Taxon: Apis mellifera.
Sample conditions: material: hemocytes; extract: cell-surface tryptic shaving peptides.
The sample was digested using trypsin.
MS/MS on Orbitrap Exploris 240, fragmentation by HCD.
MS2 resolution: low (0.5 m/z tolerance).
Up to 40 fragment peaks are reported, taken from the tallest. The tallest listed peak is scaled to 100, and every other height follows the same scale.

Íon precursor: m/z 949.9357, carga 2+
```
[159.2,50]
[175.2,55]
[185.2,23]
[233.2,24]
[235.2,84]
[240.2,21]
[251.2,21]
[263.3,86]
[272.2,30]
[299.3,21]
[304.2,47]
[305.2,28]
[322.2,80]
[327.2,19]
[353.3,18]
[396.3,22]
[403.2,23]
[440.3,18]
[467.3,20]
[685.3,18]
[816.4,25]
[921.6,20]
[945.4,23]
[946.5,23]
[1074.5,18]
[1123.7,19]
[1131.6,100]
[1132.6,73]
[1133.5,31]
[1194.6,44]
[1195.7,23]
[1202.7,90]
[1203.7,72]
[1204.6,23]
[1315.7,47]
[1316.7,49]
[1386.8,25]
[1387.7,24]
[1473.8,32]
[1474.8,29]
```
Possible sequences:
  VYYSALAGEEMAYEFR, probability 99%
Modifications: none
Elemental formula: C87H123N19O27S
Calculated monoisotopic mass: 1897.8557 Da
Bond coverage: 12 of 15
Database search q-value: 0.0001
Fragment assignments:
mz,ion
175.2,y1 +R
322.2,y2 +F
685.3,y5 +AYE
816.4,y6 +M
945.4,y7 +E
1074.5,y8 +E
1131.6,y9 +G
1202.7,y10 +A
1315.7,y11 +L
1386.8,y12 +A
1473.8,y13 +S
263.3,b2 +VY
304.2,y2-H2O
235.2,a2
1132.6,y9 isotope
1203.7,y10 isotope
1387.7,y12 isotope
1474.8,y13 isotope